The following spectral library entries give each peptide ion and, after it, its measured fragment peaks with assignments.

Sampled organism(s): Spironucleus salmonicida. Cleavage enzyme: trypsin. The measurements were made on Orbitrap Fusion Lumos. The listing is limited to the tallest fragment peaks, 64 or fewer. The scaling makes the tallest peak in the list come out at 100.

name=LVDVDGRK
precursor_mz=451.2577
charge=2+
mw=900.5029
689.355: 100 y6+
185.164: 54 a2+
360.234: 25 y3+
574.329: 23 y5+
561.261: 20
475.261: 19 y4+
788.423: 18 y7+
213.159: 12 b2+
328.185: 10 b3+
394.716: 10 y7++
232.140: 9
345.181: 9 y6++
671.345: 7 y6-H2O+
187.107: 6 int(VD-CO)
672.331: 5 y6-NH3+
688.370: 5
446.236: 5
660.329: 4
543.250: 4
676.332: 4
287.668: 4 y5++
215.102: 4 int(VD)
347.167: 3
244.165: 3
129.102: 2 y1-H2O+
224.040: 2
343.207: 2 y3-NH3+
556.320: 2 y5-H2O+
175.118: 1
495.913: 1
457.250: 1 y4-H2O+
770.414: 1 y7-H2O+
Est. probability: 99%